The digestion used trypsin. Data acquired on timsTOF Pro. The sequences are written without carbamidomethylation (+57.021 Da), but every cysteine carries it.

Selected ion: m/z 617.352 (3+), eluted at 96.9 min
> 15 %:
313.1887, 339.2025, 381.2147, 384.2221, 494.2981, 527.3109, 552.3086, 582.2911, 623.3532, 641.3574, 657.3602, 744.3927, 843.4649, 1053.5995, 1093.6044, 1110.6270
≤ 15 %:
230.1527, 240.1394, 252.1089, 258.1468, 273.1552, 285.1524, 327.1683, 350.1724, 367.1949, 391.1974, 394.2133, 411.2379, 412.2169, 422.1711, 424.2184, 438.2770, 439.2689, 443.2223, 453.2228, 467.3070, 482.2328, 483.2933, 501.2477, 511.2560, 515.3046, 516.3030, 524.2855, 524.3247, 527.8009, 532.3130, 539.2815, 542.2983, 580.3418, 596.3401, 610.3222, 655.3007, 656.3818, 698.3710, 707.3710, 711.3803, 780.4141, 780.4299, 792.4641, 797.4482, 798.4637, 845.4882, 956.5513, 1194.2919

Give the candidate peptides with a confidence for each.
1. VINVASGVGPLVSYLFSK: 99%

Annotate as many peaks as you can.
744.3927 y6
843.4649 y7
657.3602 y5
1053.5995 y9
381.2147 y3
641.3574 b7
623.3532 b7-18
1110.6270 y10
494.2981 y4
527.3109 y9^2
1093.6044 y10-17
350.1724 internal VSY
511.2560 internal SYLF
780.4299 b9-17
596.3401 y11-18^2
956.5513 y8
797.4482 b9
258.1468 internal VAS

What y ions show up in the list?
y3, y4, y5, y6, y7, y8, y9 and y10.